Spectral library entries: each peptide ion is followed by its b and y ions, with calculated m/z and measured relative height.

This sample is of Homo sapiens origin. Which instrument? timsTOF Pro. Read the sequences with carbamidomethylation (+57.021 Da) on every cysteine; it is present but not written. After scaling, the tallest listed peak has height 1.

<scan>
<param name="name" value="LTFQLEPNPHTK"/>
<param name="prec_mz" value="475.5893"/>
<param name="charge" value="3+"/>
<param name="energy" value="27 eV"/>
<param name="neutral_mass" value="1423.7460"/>
<peaks>
  <ion mz="347.188" intensity="0.740" annotation="y6^2"/>
  <ion mz="482.272" intensity="0.543" annotation="y4"/>
  <ion mz="490.266" intensity="0.575" annotation="b4"/>
  <ion mz="589.304" intensity="1.000" annotation="b10^2"/>
  <ion mz="596.315" intensity="0.669" annotation="y5"/>
  <ion mz="693.368" intensity="0.614" annotation="y6"/>
  <ion mz="822.410" intensity="0.614" annotation="y7"/>
  <ion mz="935.495" intensity="0.575" annotation="y8"/>
  <ion mz="1063.553" intensity="0.725" annotation="y9"/>
</peaks>
</scan>

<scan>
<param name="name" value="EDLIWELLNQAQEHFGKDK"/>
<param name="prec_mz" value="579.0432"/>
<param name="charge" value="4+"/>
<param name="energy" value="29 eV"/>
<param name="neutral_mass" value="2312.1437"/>
<peaks>
  <ion mz="358.161" intensity="0.492" annotation="b3"/>
  <ion mz="447.256" intensity="0.454" annotation="y4"/>
  <ion mz="651.315" intensity="0.346" annotation="y11^2"/>
  <ion mz="657.324" intensity="0.324" annotation="b5"/>
  <ion mz="707.857" intensity="0.481" annotation="y12^2"/>
  <ion mz="731.383" intensity="1.000" annotation="y6"/>
  <ion mz="764.399" intensity="0.838" annotation="y13^2"/>
  <ion mz="786.367" intensity="0.308" annotation="b6"/>
  <ion mz="828.921" intensity="0.573" annotation="y14^2"/>
  <ion mz="860.426" intensity="0.346" annotation="y7"/>
</peaks>
</scan>

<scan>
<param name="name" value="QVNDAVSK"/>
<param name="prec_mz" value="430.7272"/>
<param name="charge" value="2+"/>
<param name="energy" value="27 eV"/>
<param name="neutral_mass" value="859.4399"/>
<peaks>
  <ion mz="234.145" intensity="0.659" annotation="y2"/>
  <ion mz="333.213" intensity="0.493" annotation="y3"/>
  <ion mz="404.250" intensity="0.580" annotation="y4"/>
  <ion mz="519.277" intensity="0.594" annotation="y5"/>
  <ion mz="627.310" intensity="0.420" annotation="b6"/>
  <ion mz="633.320" intensity="1.000" annotation="y6"/>
  <ion mz="714.342" intensity="0.659" annotation="b7"/>
  <ion mz="732.389" intensity="0.457" annotation="y7"/>
</peaks>
</scan>

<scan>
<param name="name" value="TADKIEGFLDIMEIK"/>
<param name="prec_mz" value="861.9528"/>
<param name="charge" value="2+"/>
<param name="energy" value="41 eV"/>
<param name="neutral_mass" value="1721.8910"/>
<peaks>
  <ion mz="260.197" intensity="0.388" annotation="y2"/>
  <ion mz="288.119" intensity="0.642" annotation="b3"/>
  <ion mz="389.239" intensity="0.911" annotation="y3"/>
  <ion mz="416.214" intensity="1.000" annotation="b4"/>
  <ion mz="520.280" intensity="0.657" annotation="y4"/>
  <ion mz="529.298" intensity="0.567" annotation="b5"/>
  <ion mz="633.364" intensity="0.433" annotation="y5"/>
  <ion mz="658.341" intensity="0.761" annotation="b6"/>
  <ion mz="715.362" intensity="0.612" annotation="b7"/>
  <ion mz="748.391" intensity="0.851" annotation="y6"/>
  <ion mz="861.475" intensity="0.612" annotation="y7"/>
  <ion mz="862.430" intensity="0.254" annotation="b8"/>
  <ion mz="975.515" intensity="0.679" annotation="b9"/>
  <ion mz="1008.543" intensity="0.440" annotation="y8"/>
  <ion mz="1065.565" intensity="0.537" annotation="y9"/>
  <ion mz="1090.542" intensity="0.306" annotation="b10"/>
  <ion mz="1194.608" intensity="0.537" annotation="y10"/>
  <ion mz="1203.626" intensity="0.664" annotation="b11"/>
  <ion mz="1307.692" intensity="0.291" annotation="y11"/>
  <ion mz="1334.666" intensity="0.552" annotation="b12"/>
  <ion mz="1435.786" intensity="0.582" annotation="y12"/>
  <ion mz="1463.709" intensity="0.560" annotation="b13"/>
</peaks>
</scan>

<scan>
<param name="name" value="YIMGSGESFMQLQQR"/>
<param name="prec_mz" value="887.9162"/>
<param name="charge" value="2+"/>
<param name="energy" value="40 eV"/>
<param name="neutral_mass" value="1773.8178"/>
<peaks>
  <ion mz="303.178" intensity="0.739" annotation="y2"/>
  <ion mz="408.195" intensity="0.973" annotation="b3"/>
  <ion mz="431.236" intensity="0.757" annotation="y3"/>
  <ion mz="465.217" intensity="0.604" annotation="b4"/>
  <ion mz="544.320" intensity="0.766" annotation="y4"/>
  <ion mz="609.270" intensity="1.000" annotation="b6"/>
  <ion mz="672.379" intensity="0.478" annotation="y5"/>
  <ion mz="738.313" intensity="0.406" annotation="b7"/>
  <ion mz="803.419" intensity="0.504" annotation="y6"/>
  <ion mz="950.488" intensity="0.604" annotation="y7"/>
  <ion mz="972.413" intensity="0.829" annotation="b9"/>
  <ion mz="1037.520" intensity="0.694" annotation="y8"/>
  <ion mz="1166.562" intensity="0.595" annotation="y9"/>
  <ion mz="1231.512" intensity="0.514" annotation="b11"/>
  <ion mz="1310.616" intensity="0.469" annotation="y11"/>
  <ion mz="1367.637" intensity="0.631" annotation="y12"/>
  <ion mz="1498.678" intensity="0.090" annotation="y13"/>
</peaks>
</scan>

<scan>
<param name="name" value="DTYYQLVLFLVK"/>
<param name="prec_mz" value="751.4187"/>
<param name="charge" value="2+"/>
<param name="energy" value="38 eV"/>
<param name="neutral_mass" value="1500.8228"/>
<peaks>
  <ion mz="380.145" intensity="0.370" annotation="b3"/>
  <ion mz="506.334" intensity="0.409" annotation="y4"/>
  <ion mz="619.418" intensity="0.559" annotation="y5"/>
  <ion mz="718.486" intensity="0.669" annotation="y6"/>
  <ion mz="831.570" intensity="0.472" annotation="y7"/>
  <ion mz="883.420" intensity="0.378" annotation="b7"/>
  <ion mz="959.629" intensity="0.882" annotation="y8"/>
  <ion mz="1122.692" intensity="1.000" annotation="y9"/>
</peaks>
</scan>

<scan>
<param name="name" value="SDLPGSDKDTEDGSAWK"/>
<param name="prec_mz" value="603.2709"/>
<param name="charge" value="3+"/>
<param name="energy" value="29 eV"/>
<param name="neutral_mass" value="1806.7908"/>
<peaks>
  <ion mz="548.283" intensity="0.609" annotation="y5"/>
  <ion mz="626.278" intensity="0.624" annotation="y11^2"/>
  <ion mz="663.310" intensity="0.519" annotation="y6"/>
  <ion mz="698.305" intensity="0.985" annotation="y13^2"/>
  <ion mz="746.831" intensity="1.000" annotation="y14^2"/>
  <ion mz="803.373" intensity="0.180" annotation="y15^2"/>
  <ion mz="860.887" intensity="0.699" annotation="y16^2"/>
  <ion mz="915.405" intensity="0.421" annotation="b9"/>
  <ion mz="1136.522" intensity="0.744" annotation="y10"/>
  <ion mz="1338.581" intensity="0.150" annotation="y12"/>
</peaks>
</scan>

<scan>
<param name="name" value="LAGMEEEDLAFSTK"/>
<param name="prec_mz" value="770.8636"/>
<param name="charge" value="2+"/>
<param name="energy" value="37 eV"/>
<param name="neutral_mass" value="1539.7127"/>
<peaks>
  <ion mz="482.261" intensity="0.739" annotation="y4"/>
  <ion mz="502.233" intensity="0.627" annotation="b5"/>
  <ion mz="553.298" intensity="0.418" annotation="y5"/>
  <ion mz="631.276" intensity="0.276" annotation="b6"/>
  <ion mz="910.452" intensity="0.627" annotation="y8"/>
  <ion mz="1039.494" intensity="0.470" annotation="y9"/>
  <ion mz="1168.537" intensity="1.000" annotation="y10"/>
</peaks>
</scan>

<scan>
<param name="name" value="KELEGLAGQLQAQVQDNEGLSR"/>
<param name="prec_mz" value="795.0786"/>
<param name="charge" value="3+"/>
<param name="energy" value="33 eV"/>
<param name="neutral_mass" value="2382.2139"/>
<peaks>
  <ion mz="338.175" intensity="0.335" annotation="y6^2"/>
  <ion mz="432.257" intensity="1.000" annotation="y4"/>
  <ion mz="459.717" intensity="0.457" annotation="y8^2"/>
  <ion mz="463.751" intensity="0.492" annotation="b9^2"/>
  <ion mz="509.252" intensity="0.492" annotation="y9^2"/>
  <ion mz="573.281" intensity="0.837" annotation="y10^2"/>
  <ion mz="584.322" intensity="0.508" annotation="b11^2"/>
  <ion mz="619.841" intensity="0.477" annotation="b12^2"/>
  <ion mz="670.377" intensity="0.726" annotation="b6"/>
  <ion mz="675.342" intensity="0.442" annotation="y6"/>
  <ion mz="683.870" intensity="0.599" annotation="b13^2"/>
  <ion mz="729.371" intensity="0.421" annotation="y13^2"/>
  <ion mz="741.414" intensity="0.335" annotation="b7"/>
  <ion mz="790.369" intensity="0.284" annotation="y7"/>
  <ion mz="798.436" intensity="0.330" annotation="b8"/>
  <ion mz="918.428" intensity="0.300" annotation="y8"/>
  <ion mz="926.494" intensity="0.355" annotation="b9"/>
  <ion mz="1017.496" intensity="0.386" annotation="y9"/>
  <ion mz="1145.555" intensity="0.244" annotation="y10"/>
  <ion mz="1238.674" intensity="0.543" annotation="b12"/>
</peaks>
</scan>

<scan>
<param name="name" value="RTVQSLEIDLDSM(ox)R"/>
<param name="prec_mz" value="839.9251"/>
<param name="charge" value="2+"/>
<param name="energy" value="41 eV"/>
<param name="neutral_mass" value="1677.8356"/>
<peaks>
  <ion mz="357.224" intensity="1.000" annotation="b3"/>
  <ion mz="409.186" intensity="0.626" annotation="y3"/>
  <ion mz="572.315" intensity="0.462" annotation="b5"/>
  <ion mz="637.297" intensity="0.386" annotation="y5"/>
  <ion mz="814.442" intensity="0.348" annotation="b7"/>
  <ion mz="865.408" intensity="0.171" annotation="y7"/>
  <ion mz="927.526" intensity="0.506" annotation="b8"/>
  <ion mz="1042.553" intensity="0.316" annotation="b9"/>
  <ion mz="1155.637" intensity="0.367" annotation="b10"/>
  <ion mz="1270.664" intensity="0.348" annotation="b11"/>
</peaks>
</scan>

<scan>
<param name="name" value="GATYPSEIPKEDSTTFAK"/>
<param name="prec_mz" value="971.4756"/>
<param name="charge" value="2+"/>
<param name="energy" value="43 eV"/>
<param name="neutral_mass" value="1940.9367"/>
<peaks>
  <ion mz="466.266" intensity="1.000" annotation="y4"/>
  <ion mz="654.346" intensity="0.686" annotation="y6"/>
  <ion mz="706.304" intensity="0.679" annotation="b7"/>
  <ion mz="819.388" intensity="0.314" annotation="b8"/>
  <ion mz="1123.563" intensity="0.423" annotation="y10"/>
  <ion mz="1452.722" intensity="0.438" annotation="y13"/>
  <ion mz="1549.774" intensity="0.562" annotation="y14"/>
</peaks>
</scan>

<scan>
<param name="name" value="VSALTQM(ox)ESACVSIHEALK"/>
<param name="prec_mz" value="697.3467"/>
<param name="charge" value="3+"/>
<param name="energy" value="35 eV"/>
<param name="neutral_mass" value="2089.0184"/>
<peaks>
  <ion mz="258.145" intensity="0.614" annotation="b3"/>
  <ion mz="331.234" intensity="0.562" annotation="y3"/>
  <ion mz="371.229" intensity="0.621" annotation="b4"/>
  <ion mz="448.764" intensity="0.732" annotation="y8^2"/>
  <ion mz="460.277" intensity="0.582" annotation="y4"/>
  <ion mz="528.779" intensity="0.817" annotation="y9^2"/>
  <ion mz="597.336" intensity="1.000" annotation="y5"/>
  <ion mz="600.335" intensity="0.582" annotation="b6"/>
  <ion mz="672.335" intensity="0.562" annotation="y12^2"/>
  <ion mz="710.420" intensity="0.418" annotation="y6"/>
  <ion mz="745.853" intensity="0.830" annotation="y13^2"/>
  <ion mz="797.452" intensity="0.804" annotation="y7"/>
  <ion mz="809.882" intensity="0.458" annotation="y14^2"/>
  <ion mz="860.406" intensity="0.745" annotation="y15^2"/>
  <ion mz="876.413" intensity="0.268" annotation="b8"/>
  <ion mz="896.520" intensity="0.490" annotation="y8"/>
  <ion mz="916.948" intensity="0.693" annotation="y16^2"/>
  <ion mz="952.466" intensity="0.320" annotation="y17^2"/>
  <ion mz="995.982" intensity="0.830" annotation="y18^2"/>
  <ion mz="1056.551" intensity="0.523" annotation="y9"/>
  <ion mz="1127.588" intensity="0.386" annotation="y10"/>
  <ion mz="1194.513" intensity="0.144" annotation="b11"/>
  <ion mz="1214.620" intensity="0.314" annotation="y11"/>
  <ion mz="1343.662" intensity="0.418" annotation="y12"/>
  <ion mz="1490.698" intensity="0.575" annotation="y13"/>
</peaks>
</scan>